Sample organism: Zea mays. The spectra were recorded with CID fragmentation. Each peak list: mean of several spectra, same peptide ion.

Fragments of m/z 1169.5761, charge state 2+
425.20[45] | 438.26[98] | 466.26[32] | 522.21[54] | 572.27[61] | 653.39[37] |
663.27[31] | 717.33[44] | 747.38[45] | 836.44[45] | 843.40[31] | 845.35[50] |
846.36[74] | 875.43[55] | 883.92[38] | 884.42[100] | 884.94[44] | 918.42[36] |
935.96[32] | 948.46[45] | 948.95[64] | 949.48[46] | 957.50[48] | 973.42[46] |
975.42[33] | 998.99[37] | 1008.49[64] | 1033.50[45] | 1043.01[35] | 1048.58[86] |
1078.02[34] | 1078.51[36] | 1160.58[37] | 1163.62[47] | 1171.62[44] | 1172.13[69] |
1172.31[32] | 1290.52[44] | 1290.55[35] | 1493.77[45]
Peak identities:
m/z 425.20: y4
m/z 572.27: y5 +F
m/z 845.35: y8 +GDT
m/z 973.42: y10 +GA
m/z 1290.55: y13 +DTT
m/z 438.26: b4
m/z 836.44: b8
m/z 1048.58: b10 +VI
m/z 1163.62: b11 +D
m/z 1493.77: b15
m/z 1160.58: precursor-18(2+)
Likeliest peptide: QPIVPATEVIDTTGAGDTFTSAF
Match confidence: 90%
Modified residues: none | Chemical formula: C104H160N24O37 | Explained intensity: 31% | Cleavages seen: 8 of 22 | Stretches of unproven order: Q1-V4, P5-E8, V9-I10, G14-A15, G16-T18, T20-F23